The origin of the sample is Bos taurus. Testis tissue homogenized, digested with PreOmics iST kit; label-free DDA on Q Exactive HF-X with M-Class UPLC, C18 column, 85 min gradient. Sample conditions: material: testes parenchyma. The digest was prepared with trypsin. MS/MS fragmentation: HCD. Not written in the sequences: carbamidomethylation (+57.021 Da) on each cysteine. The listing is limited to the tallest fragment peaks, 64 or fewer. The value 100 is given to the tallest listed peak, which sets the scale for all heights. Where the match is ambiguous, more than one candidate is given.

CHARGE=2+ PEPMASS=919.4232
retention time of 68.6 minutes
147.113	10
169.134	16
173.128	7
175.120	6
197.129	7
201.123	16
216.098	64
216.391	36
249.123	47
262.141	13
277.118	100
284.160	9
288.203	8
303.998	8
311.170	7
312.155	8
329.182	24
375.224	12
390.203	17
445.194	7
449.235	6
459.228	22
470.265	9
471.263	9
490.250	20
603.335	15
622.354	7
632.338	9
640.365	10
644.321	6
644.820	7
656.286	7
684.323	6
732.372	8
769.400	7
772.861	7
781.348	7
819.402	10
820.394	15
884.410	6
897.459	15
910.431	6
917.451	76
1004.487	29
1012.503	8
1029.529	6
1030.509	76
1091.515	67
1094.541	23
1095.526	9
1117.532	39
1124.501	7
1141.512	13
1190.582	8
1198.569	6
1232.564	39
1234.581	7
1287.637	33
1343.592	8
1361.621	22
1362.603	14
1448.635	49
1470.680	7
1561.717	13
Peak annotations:
| m/z | ion |
|---|---|
| 147.113 | y1 |
| 173.128 | int(LS-CO) |
| 201.123 | int(LS) |
| 249.123 | a2 |
| 262.141 | y2 |
| 277.118 | b2 |
| 375.224 | y3 |
| 390.203 | b3 |
| 445.194 | int(LSED) |
| 459.228 | b4-H2O |
| 490.250 | y4 |
| 603.335 | y5 |
| 656.286 | int(PNSELD) |
| 732.372 | y6 |
| 772.861 | y14-NH3(2+) |
| 819.402 | y7 |
| 1012.503 | y9-H2O |
| 1030.509 | y9 |
| 1117.532 | y10 |
| 1232.564 | y11 |
| 1343.592 | y12-H2O |
| 1361.621 | y12 |
| 1448.635 | y13 |
| 1561.717 | y14 |
Proposed sequence: FELSEDSPNSELDLDK
How sure: almost certain, 99%
Modified residues: none
Molecular formula: C78H120N18O33
Calculated mass: 1836.8265 Da
Bond coverage: 13 of 15
Taxon: Bos taurus
Observed mass: 1836.832 Da
Residues the ladder does not order: F1-E2, P8-N9
Further peaks fit a co-eluting peptide: SQLPTLEQDGGTQNPVSSPGMSQELR, 3+, precursor 919.44. Ions: y1 175.120, b2 216.098, y2 288.203, b3 329.182, y5 632.338, b6 640.365, y7 820.394, y8 917.451, y9 1004.487, y10 1091.515, y11 1190.582, y12 1287.637